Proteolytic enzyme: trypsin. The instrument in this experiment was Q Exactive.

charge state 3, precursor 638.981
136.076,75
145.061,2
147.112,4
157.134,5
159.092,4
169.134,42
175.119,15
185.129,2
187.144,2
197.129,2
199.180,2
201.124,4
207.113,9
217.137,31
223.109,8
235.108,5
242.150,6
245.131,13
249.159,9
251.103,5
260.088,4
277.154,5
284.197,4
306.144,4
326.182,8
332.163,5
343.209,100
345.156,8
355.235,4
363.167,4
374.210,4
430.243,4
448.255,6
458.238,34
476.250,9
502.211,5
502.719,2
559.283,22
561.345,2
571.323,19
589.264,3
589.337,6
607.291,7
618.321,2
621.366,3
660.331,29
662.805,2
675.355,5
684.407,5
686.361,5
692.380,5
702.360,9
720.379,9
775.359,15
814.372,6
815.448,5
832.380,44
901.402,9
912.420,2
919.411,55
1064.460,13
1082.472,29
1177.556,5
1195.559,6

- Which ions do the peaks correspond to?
  * 136.076 = imm(Y)
* 145.061 = SG internal
* 175.119 = y1
* 207.113 = SF-CO internal
* 217.137 = a2
* 223.109 = YS-CO internal
* 235.108 = SF internal
* 242.150 = AGL internal
* 245.131 = b2
* 249.159 = LY-CO internal
* 251.103 = YS internal
* 260.088 = SGD internal
* 277.154 = LY internal
* 284.197 = GLL internal
* 306.144 = SFA internal
* 326.182 = y3-NH3
* 332.163 = b3
* 343.209 = y3
* 355.235 = AGLL internal
* 363.167 = SFAG internal
* 458.238 = y4
* 559.283 = y5
* 607.291 = b6
* 660.331 = y6
* 692.380 = a7
* 702.360 = b7-H2O
* 720.379 = b7
* 775.359 = y7
* 814.372 = y8-H2O
* 815.448 = b8-H2O
* 832.380 = y8
* 901.402 = y9-H2O
* 919.411 = y9
* 1064.460 = y10-H2O
* 1082.472 = y10
* 1177.556 = y11-H2O
* 1195.559 = y11

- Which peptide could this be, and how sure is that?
  LMSFAGLLYSGDTTDPAR [99%]

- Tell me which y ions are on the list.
  y1, y3, y4, y5, y6, y7, y8, y9, y10 and y11.